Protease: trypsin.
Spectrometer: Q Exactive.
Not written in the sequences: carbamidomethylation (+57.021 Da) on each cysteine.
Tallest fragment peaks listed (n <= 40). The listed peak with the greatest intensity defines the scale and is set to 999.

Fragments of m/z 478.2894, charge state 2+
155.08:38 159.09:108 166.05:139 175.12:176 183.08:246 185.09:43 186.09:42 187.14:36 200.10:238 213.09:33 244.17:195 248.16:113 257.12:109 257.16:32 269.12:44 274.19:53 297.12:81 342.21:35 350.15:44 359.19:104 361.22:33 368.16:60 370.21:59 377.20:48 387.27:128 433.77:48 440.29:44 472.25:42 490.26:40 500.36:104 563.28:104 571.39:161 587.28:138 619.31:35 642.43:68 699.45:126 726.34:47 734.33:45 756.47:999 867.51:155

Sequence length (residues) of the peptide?
Residue count: 10.

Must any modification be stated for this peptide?
Nope.

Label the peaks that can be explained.
mz,ion
175.12,y1+
183.08,b2-NH3+
186.09,internal-QG
200.10,b2+
257.12,b3+
257.16,y2-NH3+
274.19,y2+
297.12,b4-NH3+
368.16,b5-NH3+
387.27,y3+
500.36,y4+
571.39,y5+
642.43,y6+
699.45,y7+
756.47,y8+
867.51,y9-NH3+

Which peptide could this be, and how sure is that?
AQGGAAILVR [confident]